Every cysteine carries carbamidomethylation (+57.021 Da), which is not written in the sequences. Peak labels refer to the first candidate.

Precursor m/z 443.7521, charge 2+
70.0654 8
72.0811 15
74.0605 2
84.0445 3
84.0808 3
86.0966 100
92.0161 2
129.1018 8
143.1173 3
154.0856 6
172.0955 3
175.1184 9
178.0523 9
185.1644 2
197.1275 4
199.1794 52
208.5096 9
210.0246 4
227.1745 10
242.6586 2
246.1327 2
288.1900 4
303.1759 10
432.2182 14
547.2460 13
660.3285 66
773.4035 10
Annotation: 175.12: y1; 303.18: y2; 432.22: y3; 547.25: y4; 660.33: y5; 227.17: b2; 199.18: a2; 84.04: imm(E-H2O); 86.10: imm(L/I)
Top hit: IILDEQR - near certain, 99%
Calculated mass: 885.4920 Da | Explained intensity: 74% | Bonds covered: 5 of 6 | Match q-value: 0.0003 | From protein: Glutamine--fructose-6-phosphate aminotransferase [isomerizing] (glmS, A0A9R0NRC8) | Protein positions: 285-291 | Measured neutral mass: 885.490 Da

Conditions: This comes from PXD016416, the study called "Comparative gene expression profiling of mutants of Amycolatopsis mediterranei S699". Taxonomy: Amycolatopsis mediterranei S699. Sample details: material: cells. Cleavage enzyme: trypsin. Mass spectrometer used: Q Exactive.